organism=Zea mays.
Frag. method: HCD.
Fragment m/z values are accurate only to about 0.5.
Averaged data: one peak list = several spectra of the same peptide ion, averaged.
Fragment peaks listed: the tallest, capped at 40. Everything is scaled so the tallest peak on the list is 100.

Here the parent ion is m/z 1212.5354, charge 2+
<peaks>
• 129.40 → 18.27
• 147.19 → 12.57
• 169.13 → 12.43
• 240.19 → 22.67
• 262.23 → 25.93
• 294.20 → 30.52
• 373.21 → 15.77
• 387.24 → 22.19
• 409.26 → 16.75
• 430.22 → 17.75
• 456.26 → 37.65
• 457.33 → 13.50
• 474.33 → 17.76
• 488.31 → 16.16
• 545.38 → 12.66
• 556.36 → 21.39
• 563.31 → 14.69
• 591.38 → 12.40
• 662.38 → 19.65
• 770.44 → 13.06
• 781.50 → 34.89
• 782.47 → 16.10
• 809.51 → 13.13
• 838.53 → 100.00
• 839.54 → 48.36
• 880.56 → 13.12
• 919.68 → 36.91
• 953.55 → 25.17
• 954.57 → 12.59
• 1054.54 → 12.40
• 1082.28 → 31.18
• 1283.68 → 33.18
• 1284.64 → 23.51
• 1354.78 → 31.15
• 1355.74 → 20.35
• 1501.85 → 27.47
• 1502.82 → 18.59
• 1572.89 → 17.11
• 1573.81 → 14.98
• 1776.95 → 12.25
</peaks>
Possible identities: {"TC[Carbamidomethyl]PAAM[Oxidation]GFAFAAGTTDGPGAFDFK": "99%"}
Modified residues: carbamidomethylation on C2 and oxidation on M6
Residues whose order the peaks leave open: T1-C2, P3-A4, A5-M6, G7-F8, A12-T14, P18-A20
Peak assignments: 147.19 = y1, 262.23 = b2, 294.20 = y2, 409.26 = y3, 430.22 = b4, 556.36 = y4, 781.50 = y7, 782.47 = y7 isotope, 838.53 = y8, 839.54 = y8 isotope, 953.55 = y9, 954.57 = y9 isotope, 1054.54 = y10, 1082.28 = y22++, 1283.68 = y13, 1284.64 = y13 isotope, 1354.78 = y14, 1355.74 = y14 isotope, 1501.85 = y15, 1502.82 = y15 isotope, 1572.89 = y16, 1573.81 = y16 isotope, 1776.95 = y18